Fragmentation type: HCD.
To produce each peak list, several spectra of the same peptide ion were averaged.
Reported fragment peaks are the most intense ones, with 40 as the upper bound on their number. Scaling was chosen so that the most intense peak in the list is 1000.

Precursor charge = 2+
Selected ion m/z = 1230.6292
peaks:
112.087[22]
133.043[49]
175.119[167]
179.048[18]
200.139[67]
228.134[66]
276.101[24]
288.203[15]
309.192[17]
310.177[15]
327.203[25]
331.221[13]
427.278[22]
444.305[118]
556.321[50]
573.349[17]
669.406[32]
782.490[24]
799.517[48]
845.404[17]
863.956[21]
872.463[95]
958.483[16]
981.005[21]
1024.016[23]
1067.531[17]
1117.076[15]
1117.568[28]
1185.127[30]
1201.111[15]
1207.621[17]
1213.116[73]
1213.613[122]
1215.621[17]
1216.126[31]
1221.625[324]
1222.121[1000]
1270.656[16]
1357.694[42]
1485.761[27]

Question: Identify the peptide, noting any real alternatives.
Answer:
  QVVSSSEQLQSC[Carbamidomethyl]QAEIIELRR [high]

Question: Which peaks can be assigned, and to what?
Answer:
- y1, 175.12
- y2, 331.22
- y3, 444.31
- y4, 573.35
- y6, 799.52
- y14++, 872.46
- y17++, 1024.02
- y18++, 1067.53
- y19++, 1117.08
- b2, 228.13
- b3, 327.20
- b8, 845.40
- b9, 958.48
- y3-NH3, 427.28
- y4-NH3, 556.32
- y5-NH3, 669.41
- y6-NH3, 782.49
- y10-NH3, 1270.66
- y11-NH3, 1357.69
- y12-NH3, 1485.76
- y14-NH3++, 863.96
- b3-H2O, 309.19
- b3-NH3, 310.18
- a2, 200.14
- precursor-H2O++, 1221.63
- precursor-NH3++, 1222.12
- immonium R-NH3, 112.09
- immonium C(cam), 133.04
- y19++ 13C, 1117.57

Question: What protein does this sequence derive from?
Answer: Keratin, type I cuticular Ha4 (KRT34, O76011), residues 257 to 277; it is shared, with other genes numbering 1.